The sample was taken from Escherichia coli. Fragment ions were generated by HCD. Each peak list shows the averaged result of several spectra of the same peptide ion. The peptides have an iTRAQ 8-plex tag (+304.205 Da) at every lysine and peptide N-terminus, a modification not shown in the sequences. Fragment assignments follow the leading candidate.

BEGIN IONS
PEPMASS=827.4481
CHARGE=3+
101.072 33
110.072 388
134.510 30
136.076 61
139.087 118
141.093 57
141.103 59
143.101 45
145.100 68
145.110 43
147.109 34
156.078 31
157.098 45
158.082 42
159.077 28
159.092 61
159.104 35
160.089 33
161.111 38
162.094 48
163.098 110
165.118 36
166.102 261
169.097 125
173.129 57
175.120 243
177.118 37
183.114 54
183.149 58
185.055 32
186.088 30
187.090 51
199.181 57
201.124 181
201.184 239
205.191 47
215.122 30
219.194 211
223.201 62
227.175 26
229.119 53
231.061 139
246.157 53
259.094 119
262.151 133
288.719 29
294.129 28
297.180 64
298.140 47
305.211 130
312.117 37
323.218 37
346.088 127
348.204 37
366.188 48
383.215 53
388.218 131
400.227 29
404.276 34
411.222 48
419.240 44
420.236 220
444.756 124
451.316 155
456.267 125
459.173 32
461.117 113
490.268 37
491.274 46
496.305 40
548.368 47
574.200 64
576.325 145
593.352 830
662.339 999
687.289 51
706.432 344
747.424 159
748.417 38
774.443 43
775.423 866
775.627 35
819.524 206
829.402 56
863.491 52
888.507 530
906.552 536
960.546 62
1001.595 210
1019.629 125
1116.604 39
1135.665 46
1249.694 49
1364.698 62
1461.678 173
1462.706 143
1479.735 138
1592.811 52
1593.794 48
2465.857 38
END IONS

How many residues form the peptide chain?
Peptide length = 20 residues.

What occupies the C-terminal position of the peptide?
The residue is arginine (R).

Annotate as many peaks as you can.
* 175.120 = y1 +R
* 246.157 = y2 +A
* 383.215 = y3 +H
* 496.305 = y4 +L
* 593.352 = y5 +P
* 297.180 = y5++
* 706.432 = y6 +L
* 819.524 = y7 +L
* 906.552 = y8 +S
* 1019.629 = y9 +I
* 1249.694 = y11 +DD
* 1364.698 = y12 +D
* 1479.735 = y13 +D
* 1592.811 = y14 +I
* 420.236 = b1 +D
* 491.274 = b2 +A
* 662.339 = b4 +GN
* 775.423 = b5 +I
* 888.507 = b6 +I
* 1001.595 = b7 +I
* 1116.604 = b8 +D
* 1461.678 = b11 +DDD
* 366.188 = y3-NH3
* 576.325 = y5-NH3
* 1462.706 = y13-NH3
* 747.424 = a5
* 173.129 = int IS-CO
* 183.114 = int IS-H2O
* 199.181 = int II-CO
* 201.124 = int IS
* 227.175 = int II
* 229.119 = int ID
* 231.061 = int DD
* 346.088 = int DDD
* 348.204 = int PLH
* 419.240 = int PLHA
* 459.173 = int IDDD
* 461.117 = int DDDD
* 110.072 = imm(H)
* 305.211 = intact tag
* 748.417 = a5 isotope
* 1593.794 = y14 isotope

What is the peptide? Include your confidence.
1. DAGNIIIDDDDISLLPLHAR (confidence 99%)